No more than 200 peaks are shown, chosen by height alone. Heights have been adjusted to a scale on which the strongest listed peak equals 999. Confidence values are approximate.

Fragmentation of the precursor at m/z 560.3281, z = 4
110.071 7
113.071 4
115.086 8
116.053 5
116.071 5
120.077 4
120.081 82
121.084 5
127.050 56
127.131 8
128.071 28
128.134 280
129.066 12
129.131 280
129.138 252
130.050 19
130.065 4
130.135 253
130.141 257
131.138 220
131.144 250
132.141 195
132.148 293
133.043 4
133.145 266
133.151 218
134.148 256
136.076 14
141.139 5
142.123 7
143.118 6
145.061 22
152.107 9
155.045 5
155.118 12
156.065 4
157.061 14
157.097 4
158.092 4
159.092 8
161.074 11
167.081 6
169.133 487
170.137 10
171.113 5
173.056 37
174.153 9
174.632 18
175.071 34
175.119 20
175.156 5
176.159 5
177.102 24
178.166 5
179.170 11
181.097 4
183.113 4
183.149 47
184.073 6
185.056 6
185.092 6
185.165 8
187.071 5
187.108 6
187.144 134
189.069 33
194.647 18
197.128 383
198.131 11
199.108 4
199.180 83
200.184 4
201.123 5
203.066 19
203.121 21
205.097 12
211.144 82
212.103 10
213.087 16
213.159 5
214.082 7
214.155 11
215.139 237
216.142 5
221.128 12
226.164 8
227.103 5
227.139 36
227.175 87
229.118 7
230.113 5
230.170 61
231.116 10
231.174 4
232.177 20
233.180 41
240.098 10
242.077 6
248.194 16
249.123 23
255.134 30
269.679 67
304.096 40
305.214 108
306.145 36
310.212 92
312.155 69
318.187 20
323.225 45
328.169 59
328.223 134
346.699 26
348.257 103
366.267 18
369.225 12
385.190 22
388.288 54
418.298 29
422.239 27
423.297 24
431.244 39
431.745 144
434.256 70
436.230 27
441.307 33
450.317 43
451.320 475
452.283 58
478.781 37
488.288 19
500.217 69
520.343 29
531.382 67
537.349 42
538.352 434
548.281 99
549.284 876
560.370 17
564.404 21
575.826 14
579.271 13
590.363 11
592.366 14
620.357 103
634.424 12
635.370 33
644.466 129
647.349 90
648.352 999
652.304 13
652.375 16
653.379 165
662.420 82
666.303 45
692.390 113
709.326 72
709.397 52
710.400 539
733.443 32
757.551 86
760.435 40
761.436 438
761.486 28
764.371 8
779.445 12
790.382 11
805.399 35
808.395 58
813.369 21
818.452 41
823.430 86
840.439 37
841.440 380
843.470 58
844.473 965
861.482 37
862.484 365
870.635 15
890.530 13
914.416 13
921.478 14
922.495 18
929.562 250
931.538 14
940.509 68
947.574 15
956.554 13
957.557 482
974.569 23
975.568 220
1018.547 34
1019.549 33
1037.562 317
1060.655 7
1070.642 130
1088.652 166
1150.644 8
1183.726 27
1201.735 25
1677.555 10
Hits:
#1 [TMTpro]-EDVLTLLLPVMGDSK[TMTpro], 99%
Elemental formula: C88[13C]14H174N18[15N]4O30S
Bonds covered: 14 of 14
Species: Rattus norvegicus
Observed mass: 2237.283 Da
Residues whose order the peaks leave open: none
Peak annotations:
  127.131 reporter ion
  128.134 reporter ion
  129.131 reporter ion
  129.138 reporter ion
  130.135 reporter ion
  130.141 reporter ion
  131.138 reporter ion
  131.144 reporter ion
  132.141 reporter ion
  132.148 reporter ion
  133.145 reporter ion
  133.151 reporter ion
  134.148 reporter ion
  145.061 internal GD-28
  161.074 internal MG-28
  169.133 internal PV-28
  170.137 internal PV-28 isotope
  173.056 internal GD
  175.071 internal DS-28
  183.149 internal LP-28
  185.056 internal DS-18
  185.165 internal VL-28
  187.144 internal LT-28
  189.069 internal MG
  197.128 internal PV
  198.131 internal PV isotope
  199.180 internal LL-28
  200.184 internal LL-28 isotope
  203.066 internal DS
  203.121 internal VM-28
  211.144 internal LP
  213.159 internal VL
  215.139 internal LT
  216.142 internal LT isotope
  226.164 y1^2
  227.175 internal LL
  231.116 internal VM
  269.679 y2^2
  304.096 internal MGD
  305.214 whole tag
  310.212 internal LPV
  318.187 y3-18^2
  328.169 internal PVM
  328.223 internal LTL
  346.699 y4-18^2
  385.190 internal PVMG
  423.297 internal LLPV
  434.256 b1
  441.307 internal LTLL
  451.320 y1
  500.217 internal PVMGD
  520.343 y2-18
  538.352 y2
  549.284 b2
  575.826 y8^2
  620.357 a3
  635.370 y3-18
  648.352 b3
  653.379 y3
  692.390 y4-18
  710.400 y4
  733.443 a4
  761.436 b4
  823.430 y5-18
  841.440 y5
  844.473 b5-18
  862.484 b5
  922.495 y6-18
  940.509 y6
  947.574 a6
  957.557 b6-18
  975.568 b6
  1037.562 y7
  1060.655 a7
  1070.642 b7-18
  1088.652 b7
  1150.644 y8
  1183.726 b8-18
  1201.735 b8

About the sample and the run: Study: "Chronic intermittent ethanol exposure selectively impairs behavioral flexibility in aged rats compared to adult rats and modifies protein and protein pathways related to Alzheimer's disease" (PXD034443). The sample was sourced from Rattus norvegicus. The sample: material: hippocampus; time: aged (70 weeks old at start); tmt mix: ethanol gavage and water gavage rats; fraction: 13. The enzyme used for digestion was trypsin. Instrument of acquisition: Q Exactive HF.